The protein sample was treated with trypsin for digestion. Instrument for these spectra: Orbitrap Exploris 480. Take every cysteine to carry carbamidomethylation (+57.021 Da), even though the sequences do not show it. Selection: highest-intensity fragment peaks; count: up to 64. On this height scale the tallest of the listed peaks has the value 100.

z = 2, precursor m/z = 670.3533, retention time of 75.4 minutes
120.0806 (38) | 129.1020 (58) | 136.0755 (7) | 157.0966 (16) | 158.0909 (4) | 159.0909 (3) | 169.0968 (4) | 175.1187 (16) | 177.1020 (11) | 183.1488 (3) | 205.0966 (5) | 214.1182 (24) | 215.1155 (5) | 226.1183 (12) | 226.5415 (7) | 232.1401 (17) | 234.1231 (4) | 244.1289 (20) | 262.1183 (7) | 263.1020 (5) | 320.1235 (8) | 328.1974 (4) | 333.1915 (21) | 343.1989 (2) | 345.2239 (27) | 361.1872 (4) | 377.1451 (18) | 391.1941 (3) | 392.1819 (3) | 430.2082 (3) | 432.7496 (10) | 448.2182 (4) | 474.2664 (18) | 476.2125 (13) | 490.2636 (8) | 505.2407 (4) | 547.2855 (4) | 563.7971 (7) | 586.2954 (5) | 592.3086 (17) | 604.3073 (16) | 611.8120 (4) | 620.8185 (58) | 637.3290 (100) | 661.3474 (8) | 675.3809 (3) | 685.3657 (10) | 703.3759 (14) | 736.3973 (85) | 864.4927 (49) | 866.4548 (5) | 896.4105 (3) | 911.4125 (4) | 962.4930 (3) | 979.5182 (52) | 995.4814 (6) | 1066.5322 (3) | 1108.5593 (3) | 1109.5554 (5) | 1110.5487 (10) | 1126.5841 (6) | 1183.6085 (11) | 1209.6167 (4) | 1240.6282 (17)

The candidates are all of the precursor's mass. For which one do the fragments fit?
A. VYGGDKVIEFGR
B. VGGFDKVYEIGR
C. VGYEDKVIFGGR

B, sequence VGGFDKVYEIGR.

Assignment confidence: very strong, 99%
Peak assignments:
  637.3290 y5
  736.3973 y6
  129.1020 a2
  620.8185 y11²⁺
  979.5182 y8
  864.4927 y7
  120.0806 F immonium
  345.2239 y3
  214.1182 b3
  333.1915 a4
  244.1289 internal DK
  377.1451 internal GGFD
  474.2664 y4
  592.3086 y10²⁺
  1240.6282 y11
  232.1401 y2
  157.0966 b2
  175.1187 y1
  604.3073 b6
  703.3759 b7
  476.2125 b5
  177.1020 internal GF-CO
  1183.6085 y10
  432.7496 y7²⁺
  685.3657 b7-H2O
  661.3474 parent-H2O²⁺
  490.2636 y8²⁺
  320.1235 internal GFD
  136.0755 Y immonium
  262.1183 internal GGF
  563.7971 y9²⁺
  1126.5841 y9
  995.4814 b9
  263.1020 internal FD
  205.0966 internal GF
  215.1155 y2-NH3
  586.2954 b6-H2O
  1109.5554 y9-NH3
  448.2182 a5
  611.8120 y11-H2O²⁺
  361.1872 b4
  158.0909 y1-NH3
  328.1974 y3-NH3
  675.3809 a7
  962.4930 y8-NH3
  391.1941 internal FDK
  1108.5593 b10
  392.1819 internal VYE
  343.1989 internal DKV